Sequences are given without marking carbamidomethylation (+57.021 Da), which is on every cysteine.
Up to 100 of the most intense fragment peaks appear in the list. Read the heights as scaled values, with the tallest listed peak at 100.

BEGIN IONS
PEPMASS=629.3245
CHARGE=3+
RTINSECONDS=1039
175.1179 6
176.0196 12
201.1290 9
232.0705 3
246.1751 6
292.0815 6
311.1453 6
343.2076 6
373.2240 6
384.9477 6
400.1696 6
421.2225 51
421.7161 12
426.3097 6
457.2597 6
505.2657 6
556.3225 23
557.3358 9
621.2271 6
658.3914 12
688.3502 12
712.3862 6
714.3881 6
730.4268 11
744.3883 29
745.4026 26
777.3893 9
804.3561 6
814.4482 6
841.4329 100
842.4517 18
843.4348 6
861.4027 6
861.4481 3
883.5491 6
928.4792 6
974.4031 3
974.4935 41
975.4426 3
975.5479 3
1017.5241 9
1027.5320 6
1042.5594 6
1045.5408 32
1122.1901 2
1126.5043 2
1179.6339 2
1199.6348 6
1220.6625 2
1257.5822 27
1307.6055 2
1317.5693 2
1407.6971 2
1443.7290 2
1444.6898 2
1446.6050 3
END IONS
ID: KIAIMTSGGDAPGMNPAVR - 99%
Mods: none
Chemical formula: C79H136N24O25S2
Explained intensity: 55%
Neutral mass: 1884.952 Da
Residues the ladder does not order: K1-I4, M5-T6, G8-D10, G13-M14, P16-V18
Assigned peaks: y(1) = 175.1179, b(7)(2+) = 373.2240, PGMN internal = 400.1696, y(8)(2+) = 421.2225, b(4) = 426.3097, y(5) = 556.3225, b(6) = 658.3914, y(7) = 744.3883, y(8) = 841.4329, b(9)-17 = 842.4517, b(10) = 974.4935, b(11)-18 = 1027.5320, b(11) = 1045.5408, b(15) = 1444.6898

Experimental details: Experimental condition: organism: Schwanniomyces etchellsii; strain: CECT 11406; material: yeast cells. Proteins were cut into peptides with trypsin. Mass spectrometer: TripleTOF 6600+.